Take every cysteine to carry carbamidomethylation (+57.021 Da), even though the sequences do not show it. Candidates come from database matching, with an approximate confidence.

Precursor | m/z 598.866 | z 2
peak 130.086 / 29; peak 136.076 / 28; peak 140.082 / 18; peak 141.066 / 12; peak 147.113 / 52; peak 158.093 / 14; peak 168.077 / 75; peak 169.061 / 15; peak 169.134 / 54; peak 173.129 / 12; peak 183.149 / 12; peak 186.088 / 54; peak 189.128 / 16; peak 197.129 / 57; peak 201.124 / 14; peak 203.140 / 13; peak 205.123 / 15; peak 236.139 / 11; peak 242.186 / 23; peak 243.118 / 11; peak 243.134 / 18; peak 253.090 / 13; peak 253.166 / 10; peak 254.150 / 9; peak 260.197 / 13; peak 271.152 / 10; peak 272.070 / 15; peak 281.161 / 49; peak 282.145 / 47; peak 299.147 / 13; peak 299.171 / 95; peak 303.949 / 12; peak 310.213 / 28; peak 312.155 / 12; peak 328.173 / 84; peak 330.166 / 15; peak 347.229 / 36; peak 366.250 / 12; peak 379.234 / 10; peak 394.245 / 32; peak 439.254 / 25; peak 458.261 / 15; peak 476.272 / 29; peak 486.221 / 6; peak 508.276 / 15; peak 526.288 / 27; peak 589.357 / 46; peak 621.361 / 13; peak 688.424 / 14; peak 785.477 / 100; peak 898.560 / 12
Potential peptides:
#1 QGLLPVLESLK (secure, 99%)
Modified residues: none
Chemical formula: C55H97N13O16
Monoisotopic mass: 1195.7176 Da
Intensity explained: 74%
Backbone bonds with an ion: 9 of 10
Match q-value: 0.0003
Order not shown by the fragments: Q1-G2
Fragment ions: {"y1-NH3": 130.086, "y1": 147.113, "a2": 158.093, "b2-H2O": 168.077, "b2-NH3": 169.061, "internal-PV-CO": 169.134, "internal-SL-CO": 173.129, "b2": 186.088, "internal-PV": 197.129, "internal-SL": 201.124, "y2-H2O": 242.186, "internal-LE": 243.134, "y2": 260.197, "b3-H2O": 281.161, "b3-NH3": 282.145, "b3": 299.171, "internal-LPV": 310.213, "internal-LES-H2O": 312.155, "internal-LES": 330.166, "y3": 347.229, "b4-H2O": 394.245, "internal-PVLE": 439.254, "y4-H2O": 458.261, "y4": 476.272, "internal-PVLES": 526.288, "y5": 589.357, "y6": 688.424, "y7": 785.477, "y8": 898.560}

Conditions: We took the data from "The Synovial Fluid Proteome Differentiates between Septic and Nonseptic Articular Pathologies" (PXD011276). The sample comes from Equus caballus. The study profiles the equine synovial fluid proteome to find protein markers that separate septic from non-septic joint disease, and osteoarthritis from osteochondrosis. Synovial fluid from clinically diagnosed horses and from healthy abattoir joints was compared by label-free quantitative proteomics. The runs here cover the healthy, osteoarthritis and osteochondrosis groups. Sample details: material: synovial fluid; health: osteochondrosis; extract: ProteoMiner low-abundance protein enrichment, on-bead tryptic digest. Proteins were cut into peptides with trypsin. What were the spectra measured on? Q Exactive.